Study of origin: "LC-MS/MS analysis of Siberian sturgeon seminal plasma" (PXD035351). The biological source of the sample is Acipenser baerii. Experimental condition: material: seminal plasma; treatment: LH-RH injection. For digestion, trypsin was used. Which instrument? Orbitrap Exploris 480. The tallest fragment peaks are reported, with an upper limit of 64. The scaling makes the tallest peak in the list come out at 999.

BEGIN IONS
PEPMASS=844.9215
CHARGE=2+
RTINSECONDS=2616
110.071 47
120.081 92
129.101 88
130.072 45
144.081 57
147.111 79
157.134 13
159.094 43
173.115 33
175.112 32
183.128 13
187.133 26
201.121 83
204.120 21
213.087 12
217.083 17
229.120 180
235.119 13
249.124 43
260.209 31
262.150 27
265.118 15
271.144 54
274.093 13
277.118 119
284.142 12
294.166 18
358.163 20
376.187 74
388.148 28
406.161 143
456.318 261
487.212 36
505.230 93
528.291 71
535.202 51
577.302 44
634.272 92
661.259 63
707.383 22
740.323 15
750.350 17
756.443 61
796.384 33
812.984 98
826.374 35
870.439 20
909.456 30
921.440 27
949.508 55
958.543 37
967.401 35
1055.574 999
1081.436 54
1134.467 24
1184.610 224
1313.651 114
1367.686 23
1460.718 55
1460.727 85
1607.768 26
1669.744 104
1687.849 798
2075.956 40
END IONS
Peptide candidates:
#1 VEFEEPDSSGGVPVLK [0.90]
Molecular formula: C75H117N17O27; Calculated mass: 1687.8305 Da; Matched intensity: 56%; Measured neutral mass: 1687.828 Da; Stretches of unproven order: V1-E2, P6-G11, P13-L15
Fragment annotation: 120.081 -> imm. F; 129.101 -> y1-H2O; 147.111 -> y1; 201.121 -> a2; 213.087 -> int(PD); 229.120 -> b2; 249.124 -> int(EF-CO); 277.118 -> int(EF); 376.187 -> b3; 388.148 -> int(EFE-H2O); 406.161 -> int(EFE); 456.318 -> y4; 505.230 -> b4; 528.291 -> y11(2+); 535.202 -> int(EFEE); 634.272 -> b5; 1055.574 -> y11; 1134.467 -> b11; 1184.610 -> y12; 1313.651 -> y13; 1460.727 -> y14